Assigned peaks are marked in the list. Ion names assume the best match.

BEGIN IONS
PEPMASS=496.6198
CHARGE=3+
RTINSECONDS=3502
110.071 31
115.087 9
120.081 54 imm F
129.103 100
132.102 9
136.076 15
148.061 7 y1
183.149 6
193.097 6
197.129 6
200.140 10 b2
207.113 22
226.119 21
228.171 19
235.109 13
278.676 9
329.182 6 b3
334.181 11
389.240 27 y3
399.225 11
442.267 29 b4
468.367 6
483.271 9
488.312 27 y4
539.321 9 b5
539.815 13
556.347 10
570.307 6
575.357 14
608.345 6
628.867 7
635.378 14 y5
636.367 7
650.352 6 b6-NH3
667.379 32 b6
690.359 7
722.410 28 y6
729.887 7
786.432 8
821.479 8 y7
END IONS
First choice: AKELPQVSFVKLE
ID confidence: confident, 99%
Molecular formula: C69H114N16O20 | Theoretical neutral mass: 1486.8395 Da | Precursor error: -1.3 ppm | Taxon: Homo sapiens | Observed mass: 1486.838 Da | Stretches of unproven order: A1-K2, K11-L12

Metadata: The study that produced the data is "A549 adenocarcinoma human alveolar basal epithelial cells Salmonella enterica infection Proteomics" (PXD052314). Species listed for the study: Escherichia coli and Homo sapiens. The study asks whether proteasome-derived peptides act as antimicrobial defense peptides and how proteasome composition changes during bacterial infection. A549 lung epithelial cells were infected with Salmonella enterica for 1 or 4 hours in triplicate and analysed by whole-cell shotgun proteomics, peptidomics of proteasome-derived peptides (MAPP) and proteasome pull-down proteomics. Sample conditions: strain: A549; material: cells. Undigested sample; no protease applied. Measured on Orbitrap Exploris 480 (HCD).